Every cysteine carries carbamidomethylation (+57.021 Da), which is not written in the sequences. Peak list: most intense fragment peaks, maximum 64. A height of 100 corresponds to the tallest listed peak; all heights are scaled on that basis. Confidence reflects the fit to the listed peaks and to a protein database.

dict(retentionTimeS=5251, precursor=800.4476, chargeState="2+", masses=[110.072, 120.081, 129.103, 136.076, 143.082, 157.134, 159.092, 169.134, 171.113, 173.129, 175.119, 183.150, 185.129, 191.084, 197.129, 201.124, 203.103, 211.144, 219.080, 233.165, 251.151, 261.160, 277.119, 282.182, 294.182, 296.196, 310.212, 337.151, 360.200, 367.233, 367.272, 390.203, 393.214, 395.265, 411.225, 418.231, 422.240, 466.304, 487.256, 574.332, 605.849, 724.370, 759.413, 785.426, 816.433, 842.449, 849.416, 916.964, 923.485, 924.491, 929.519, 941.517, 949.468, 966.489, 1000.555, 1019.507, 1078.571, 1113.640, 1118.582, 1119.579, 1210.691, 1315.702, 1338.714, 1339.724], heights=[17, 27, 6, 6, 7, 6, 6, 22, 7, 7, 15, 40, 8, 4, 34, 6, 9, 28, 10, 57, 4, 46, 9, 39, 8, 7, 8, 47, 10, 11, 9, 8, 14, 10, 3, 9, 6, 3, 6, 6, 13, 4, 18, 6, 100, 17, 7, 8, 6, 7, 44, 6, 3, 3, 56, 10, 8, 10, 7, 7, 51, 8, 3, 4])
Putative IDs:
  LFEPIAIGGQTLANR | firm, 99%
Modified residues: none
Monoisotopic mass: 1598.8780 Da
Precursor mass error: +1.6 ppm
Explained intensity: 63%
Source protein: NADH:flavin oxidoreductase/NADH oxidase (Pden_0720, A1AZY8)
Organism: Paracoccus denitrificans
Stretches of unproven order: L1-F2, G9-Q10, T11-L12, A13-N14
Interpreted peaks: [(120.081, "imm F"), (157.134, "int. IA-CO"), (171.113, "int. IG"), (175.119, "y1"), (183.150, "int. PI-CO"), (185.129, "int. IA"), (211.144, "int. PI"), (233.165, "a2"), (261.160, "b2"), (277.119, "int. FE"), (282.182, "int. PIA"), (360.200, "y3"), (390.203, "b3"), (395.265, "int. PIAI"), (411.225, "int. EPIA"), (487.256, "b4"), (574.332, "y5"), (605.849, "y12^2"), (759.413, "y7"), (816.433, "y8"), (929.519, "y9"), (1000.555, "y10"), (1113.640, "y11"), (1210.691, "y12"), (1339.724, "y13")]

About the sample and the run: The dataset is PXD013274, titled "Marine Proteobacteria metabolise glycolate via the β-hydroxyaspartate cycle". Organism of origin: Paracoccus denitrificans PD1222. Sample details: strain: PD1222; material: cells; time: mid-exponential phase; extract: SDS lysate, tryptic peptides (SP3). Proteolytic enzyme: trypsin. Tandem mass spectra were obtained on Q Exactive.